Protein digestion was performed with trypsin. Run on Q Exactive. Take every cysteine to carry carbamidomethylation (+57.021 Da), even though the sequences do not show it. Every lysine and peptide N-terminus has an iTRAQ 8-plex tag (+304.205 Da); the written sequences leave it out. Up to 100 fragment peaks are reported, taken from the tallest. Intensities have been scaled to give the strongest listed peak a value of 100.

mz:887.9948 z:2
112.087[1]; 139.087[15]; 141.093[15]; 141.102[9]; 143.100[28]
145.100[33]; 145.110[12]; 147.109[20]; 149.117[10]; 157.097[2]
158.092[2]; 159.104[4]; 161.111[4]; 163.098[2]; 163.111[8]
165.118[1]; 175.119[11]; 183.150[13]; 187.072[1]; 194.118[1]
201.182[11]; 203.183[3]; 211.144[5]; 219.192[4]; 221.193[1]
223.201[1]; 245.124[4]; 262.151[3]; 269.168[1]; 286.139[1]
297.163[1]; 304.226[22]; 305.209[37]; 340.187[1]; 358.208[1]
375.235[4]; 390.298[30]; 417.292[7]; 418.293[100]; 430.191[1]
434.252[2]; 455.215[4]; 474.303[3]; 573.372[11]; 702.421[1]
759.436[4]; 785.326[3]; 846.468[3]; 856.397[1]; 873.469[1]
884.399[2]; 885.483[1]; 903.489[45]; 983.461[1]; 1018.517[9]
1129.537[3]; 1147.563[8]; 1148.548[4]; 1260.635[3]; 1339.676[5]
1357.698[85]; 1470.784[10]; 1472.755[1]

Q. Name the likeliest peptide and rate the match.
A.
1. IPIEDGSGEVVLSR - 99%

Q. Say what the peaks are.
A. 418.293 is b1, 1357.698 is y13, 903.489 is y9, 390.298 is a1, 183.150 is internal-PI-CO, 573.372 is y5, 175.119 is y1, 1018.517 is y10, 1147.563 is y11, 211.144 is internal-PI, 1339.676 is y13-H2O, 455.215 is internal-PIED, 245.124 is y2-NH3, 759.436 is y7, 375.235 is y3, 474.303 is y4, 1260.635 is y12, 262.151 is y2, 846.468 is y8, 158.092 is y1-NH3, 358.208 is y3-NH3, 340.187 is internal-PIE, 187.072 is internal-GE, 702.421 is y6, 885.483 is y9-H2O, 286.139 is internal-GEV, 112.087 is imm R-NH3